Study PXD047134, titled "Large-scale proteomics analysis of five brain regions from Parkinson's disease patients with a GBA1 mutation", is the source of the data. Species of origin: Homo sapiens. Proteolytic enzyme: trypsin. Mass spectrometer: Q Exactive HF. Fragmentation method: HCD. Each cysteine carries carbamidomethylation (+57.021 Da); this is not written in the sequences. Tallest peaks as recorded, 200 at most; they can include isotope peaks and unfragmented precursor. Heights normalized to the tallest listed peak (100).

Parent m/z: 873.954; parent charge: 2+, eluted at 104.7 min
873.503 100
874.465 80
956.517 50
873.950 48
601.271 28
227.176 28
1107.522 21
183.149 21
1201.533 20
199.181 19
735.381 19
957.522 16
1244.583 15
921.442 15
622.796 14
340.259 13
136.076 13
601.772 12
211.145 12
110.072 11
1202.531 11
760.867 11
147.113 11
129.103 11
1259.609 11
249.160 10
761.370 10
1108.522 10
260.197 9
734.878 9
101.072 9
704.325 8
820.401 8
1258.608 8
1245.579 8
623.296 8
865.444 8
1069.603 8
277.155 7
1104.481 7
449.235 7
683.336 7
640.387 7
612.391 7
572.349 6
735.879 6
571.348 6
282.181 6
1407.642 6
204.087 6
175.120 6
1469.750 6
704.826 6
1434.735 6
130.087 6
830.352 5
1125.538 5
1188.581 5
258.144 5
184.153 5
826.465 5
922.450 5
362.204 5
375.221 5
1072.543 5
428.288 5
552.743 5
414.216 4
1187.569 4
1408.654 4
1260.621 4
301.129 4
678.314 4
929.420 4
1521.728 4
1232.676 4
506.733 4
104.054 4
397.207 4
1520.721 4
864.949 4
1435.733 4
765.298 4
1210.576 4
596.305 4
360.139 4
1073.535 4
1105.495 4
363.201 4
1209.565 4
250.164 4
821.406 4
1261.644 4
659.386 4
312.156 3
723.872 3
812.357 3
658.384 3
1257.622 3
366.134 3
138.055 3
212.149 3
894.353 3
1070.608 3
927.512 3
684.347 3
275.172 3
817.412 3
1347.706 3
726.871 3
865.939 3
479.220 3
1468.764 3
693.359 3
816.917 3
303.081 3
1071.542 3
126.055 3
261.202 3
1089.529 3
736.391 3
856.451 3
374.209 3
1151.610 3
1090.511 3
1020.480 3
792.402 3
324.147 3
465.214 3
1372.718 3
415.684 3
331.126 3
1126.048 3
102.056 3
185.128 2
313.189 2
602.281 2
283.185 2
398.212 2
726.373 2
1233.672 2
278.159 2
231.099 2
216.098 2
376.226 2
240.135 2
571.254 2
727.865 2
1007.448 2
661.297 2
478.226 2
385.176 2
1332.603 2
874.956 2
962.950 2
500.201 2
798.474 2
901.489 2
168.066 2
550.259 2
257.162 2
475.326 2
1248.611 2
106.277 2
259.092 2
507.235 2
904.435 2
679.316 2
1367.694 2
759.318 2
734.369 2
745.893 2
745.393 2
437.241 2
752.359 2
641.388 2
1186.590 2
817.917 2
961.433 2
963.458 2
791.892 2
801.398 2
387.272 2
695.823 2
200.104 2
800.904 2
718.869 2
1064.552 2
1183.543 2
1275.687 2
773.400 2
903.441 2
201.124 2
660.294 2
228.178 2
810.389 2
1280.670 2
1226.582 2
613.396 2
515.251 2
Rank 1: LILYHWTHSFSSQK (very high)
Mods: none; Calculated monoisotopic mass: 1745.8889 Da; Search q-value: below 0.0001; Protein match: Ganglioside-induced differentiation-associated protein 1 (GDAP1, Q8TB36); Location: 26-39; Measured neutral mass: 1745.893 Da
Fragment annotation:
- y1+ +K, 147.113
- y2+ +Q, 275.172
- y3+ +S, 362.204
- y4+ +S, 449.235
- y5+ +F, 596.305
- y6+ +S, 683.336
- y7+ +H, 820.401
- y8+ +T, 921.442
- y9+ +W, 1107.522
- y10+ +H, 1244.583
- y10++, 622.796
- y11+ +Y, 1407.642
- y11++, 704.325
- y12+ +L, 1520.721
- y12++, 760.867
- b2+ +LI, 227.176
- b3+ +L, 340.259
- b5+ +YH, 640.387
- b6+ +W, 826.465
- b7+ +T, 927.512
- b9+ +HS, 1151.610
- b11++ +FS, 693.359
- b13++ +SQ, 800.904
- y1-H2O+, 129.103
- y1-NH3+, 130.087
- y2-H2O+, 257.162
- y2-NH3+, 258.144
- y8-H2O+, 903.441
- y9-NH3+, 1090.511
- y10-H2O+, 1226.582
- y12-NH3++, 752.359
- b10-H2O+, 1280.670
- b11-H2O+, 1367.694
- b11-H2O++, 684.347
- b12-H2O++, 727.865
- b13-H2O++, 791.892
- a2+, 199.181
- a5+, 612.391
- p-H2O++, 864.949
- p-NH3++, 865.444
- p++, 873.950
- int LYH, 414.216
- Q immonium, 101.072
- H immonium, 110.072
- Y immonium, 136.076
- b2+ isotope, 228.178
- a5+ isotope, 613.396
- y10++ isotope, 623.296
- b5+ isotope, 641.388
- y11++ isotope, 704.826
- y12++ isotope, 761.370
- y7+ isotope, 821.406
- p-NH3++ isotope, 865.939
- y8+ isotope, 922.450
- y9+ isotope, 1108.522
- y10+ isotope, 1245.579
- y11+ isotope, 1408.654
- y12+ isotope, 1521.728